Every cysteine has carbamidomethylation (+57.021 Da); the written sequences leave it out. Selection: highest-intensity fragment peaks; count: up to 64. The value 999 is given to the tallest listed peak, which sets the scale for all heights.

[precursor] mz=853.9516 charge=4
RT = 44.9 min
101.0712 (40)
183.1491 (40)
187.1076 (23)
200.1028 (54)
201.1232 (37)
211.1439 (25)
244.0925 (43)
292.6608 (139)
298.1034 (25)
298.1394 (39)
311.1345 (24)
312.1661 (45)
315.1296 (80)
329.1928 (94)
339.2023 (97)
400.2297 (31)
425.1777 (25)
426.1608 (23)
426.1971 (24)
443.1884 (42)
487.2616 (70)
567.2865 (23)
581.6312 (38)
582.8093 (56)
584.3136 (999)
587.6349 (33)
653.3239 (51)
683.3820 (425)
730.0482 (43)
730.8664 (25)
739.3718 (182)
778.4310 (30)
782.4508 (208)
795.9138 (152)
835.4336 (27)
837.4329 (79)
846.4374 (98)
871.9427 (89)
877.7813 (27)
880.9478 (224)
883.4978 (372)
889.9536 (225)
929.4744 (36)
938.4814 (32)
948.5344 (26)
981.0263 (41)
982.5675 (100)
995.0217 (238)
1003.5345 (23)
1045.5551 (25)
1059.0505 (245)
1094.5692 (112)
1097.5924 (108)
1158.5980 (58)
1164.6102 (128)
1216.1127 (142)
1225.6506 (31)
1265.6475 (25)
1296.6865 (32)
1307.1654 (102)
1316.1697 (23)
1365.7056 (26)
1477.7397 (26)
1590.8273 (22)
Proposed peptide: VLSANRHGLSEPSEITSPIQAQDVTVVPSAPGR [0.99]
Theoretical neutral mass: 3411.7746 Da | Error: +0.8 ppm | Intensity explained: 92% | Backbone bonds with an ion: 20 of 32 | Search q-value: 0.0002 | Organism: Homo sapiens | Residues whose order the peaks leave open: V1-H7, G8-L9, S10-E11, P12-E14, P31-R33
Labelled peaks: [(101.0712, "Imm-Q"), (183.1491, "internal PI-CO"), (200.1028, "internal QA"), (201.1232, "internal LS"), (211.1439, "internal PI"), (244.0925, "internal QD"), (292.6608, "y6++"), (312.1661, "y3-NH3"), (315.1296, "internal AQD"), (329.1928, "y3"), (339.2023, "internal PIQ"), (400.2297, "y4"), (443.1884, "internal QAQD"), (487.2616, "y5"), (567.2865, "y6-NH3"), (582.8093, "b11++"), (584.3136, "y6"), (653.3239, "internal PIQAQD"), (683.3820, "y7"), (730.0482, "b21+++"), (739.3718, "b14++"), (778.4310, "b7"), (782.4508, "y8"), (795.9138, "b15++"), (837.4329, "b16-H2O++"), (846.4374, "b16++"), (877.7813, "b25+++"), (880.9478, "b17-H2O++"), (883.4978, "y9"), (889.9536, "b17++"), (929.4744, "b18-H2O++"), (938.4814, "b18++"), (948.5344, "b9"), (982.5675, "y10"), (995.0217, "b19++"), (1059.0505, "b20++"), (1094.5692, "b21++"), (1097.5924, "y11"), (1158.5980, "b22++"), (1164.6102, "b11"), (1216.1127, "b23++"), (1225.6506, "y12"), (1265.6475, "b24++"), (1296.6865, "y13"), (1307.1654, "b25-H2O++"), (1316.1697, "b25++"), (1365.7056, "b26++"), (1477.7397, "b14"), (1590.8273, "b15")]

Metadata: This one is from Homo sapiens. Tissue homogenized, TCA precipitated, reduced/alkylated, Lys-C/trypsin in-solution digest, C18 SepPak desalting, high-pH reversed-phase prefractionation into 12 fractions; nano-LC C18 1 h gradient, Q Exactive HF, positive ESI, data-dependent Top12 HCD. Sample conditions: material: right atrium biopsy; clinical group: mitral valve regurgitation; fraction: 11. Protease used: trypsin. Spectra were acquired by HCD fragmentation.